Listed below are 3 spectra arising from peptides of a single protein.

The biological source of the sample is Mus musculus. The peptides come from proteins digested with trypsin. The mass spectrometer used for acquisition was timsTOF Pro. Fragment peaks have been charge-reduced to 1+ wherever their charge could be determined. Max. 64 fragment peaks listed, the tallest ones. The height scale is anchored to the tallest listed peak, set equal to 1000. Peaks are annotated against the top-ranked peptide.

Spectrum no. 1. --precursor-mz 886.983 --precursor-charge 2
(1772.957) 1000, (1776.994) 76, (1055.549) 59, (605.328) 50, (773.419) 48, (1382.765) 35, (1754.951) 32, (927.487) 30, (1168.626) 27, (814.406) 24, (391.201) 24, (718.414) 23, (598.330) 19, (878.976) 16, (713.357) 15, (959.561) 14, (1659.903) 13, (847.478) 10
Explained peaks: 391.201 -> b3; 598.330 -> y5; 605.328 -> b4; 713.357 -> y6; 718.414 -> b5; 773.419 -> y12++; 814.406 -> y7; 927.487 -> y8; 959.561 -> b7; 1055.549 -> y9; 1168.626 -> y10; 1382.765 -> y11; 1772.957 -> parent
Shortlist:
* NLYK[hydroxyisobutyryl]IQLTDHTNVK - probable, 90%

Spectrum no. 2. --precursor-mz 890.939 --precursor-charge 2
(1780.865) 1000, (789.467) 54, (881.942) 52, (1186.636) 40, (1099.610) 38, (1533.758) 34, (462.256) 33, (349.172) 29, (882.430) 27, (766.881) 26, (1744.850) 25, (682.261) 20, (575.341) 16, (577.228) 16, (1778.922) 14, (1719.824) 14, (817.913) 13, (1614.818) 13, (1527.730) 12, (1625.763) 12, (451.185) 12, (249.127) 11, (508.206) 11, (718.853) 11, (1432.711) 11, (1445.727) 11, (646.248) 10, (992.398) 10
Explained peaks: 249.127 -> b2; 349.172 -> y3; 451.185 -> b4; 462.256 -> y4; 508.206 -> b5; 575.341 -> y5; 577.228 -> b6-H2O; 682.261 -> b7; 766.881 -> y13++; 789.467 -> y6; 881.942 -> parent-H2O++; 882.430 -> parent-NH3++; 992.398 -> b9; 1099.610 -> y8; 1186.636 -> y9; 1432.711 -> b12; 1445.727 -> y12; 1780.865 -> parent
Shortlist:
* FTSDGSSFYK[hydroxyisobutyryl]IISDK - probable, 90%

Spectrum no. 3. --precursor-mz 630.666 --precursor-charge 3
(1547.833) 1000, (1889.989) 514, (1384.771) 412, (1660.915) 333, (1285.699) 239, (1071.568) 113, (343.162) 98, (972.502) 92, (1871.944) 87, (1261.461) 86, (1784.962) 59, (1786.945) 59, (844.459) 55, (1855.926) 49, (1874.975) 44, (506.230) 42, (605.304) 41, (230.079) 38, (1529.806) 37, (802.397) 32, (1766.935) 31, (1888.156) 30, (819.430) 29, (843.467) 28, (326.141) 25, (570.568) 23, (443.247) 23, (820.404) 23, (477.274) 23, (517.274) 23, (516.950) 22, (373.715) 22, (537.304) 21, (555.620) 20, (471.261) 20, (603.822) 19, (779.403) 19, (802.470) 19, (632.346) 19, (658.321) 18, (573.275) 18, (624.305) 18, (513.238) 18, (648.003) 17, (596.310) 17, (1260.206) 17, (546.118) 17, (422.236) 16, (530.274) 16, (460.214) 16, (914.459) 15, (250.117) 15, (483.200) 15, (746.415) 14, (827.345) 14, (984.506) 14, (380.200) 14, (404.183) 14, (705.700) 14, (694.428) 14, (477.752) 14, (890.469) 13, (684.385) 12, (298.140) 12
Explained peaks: 230.079 -> b2; 326.141 -> b3-NH3; 343.162 -> b3; 422.236 -> y7++; 477.274 -> int(YVK[hydroxyisobutyryl]); 477.752 -> y8-H2O++; 506.230 -> b4; 605.304 -> b5; 684.385 -> y11-NH3++; 746.415 -> y6; 802.397 -> b6-NH3; 819.430 -> b6; 843.467 -> y7; 972.502 -> y8; 1071.568 -> y9; 1285.699 -> y10; 1384.771 -> y11; 1529.806 -> y12-H2O; 1547.833 -> y12; 1660.915 -> y13; 1889.989 -> parent
Shortlist:
* NDIYVK[hydroxyisobutyryl]VEPHLPSHR - probable, 90%

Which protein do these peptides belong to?
Dipeptidyl peptidase 4 (Dpp4, P28843).

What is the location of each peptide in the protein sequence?
NDIYVKVEPHLPSHR (164-178), FTSDGSSFYKIISDK (358-372), NLYKIQLTDHTNVK (424-437).

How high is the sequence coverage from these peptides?
44 of 760 residues covered (6%).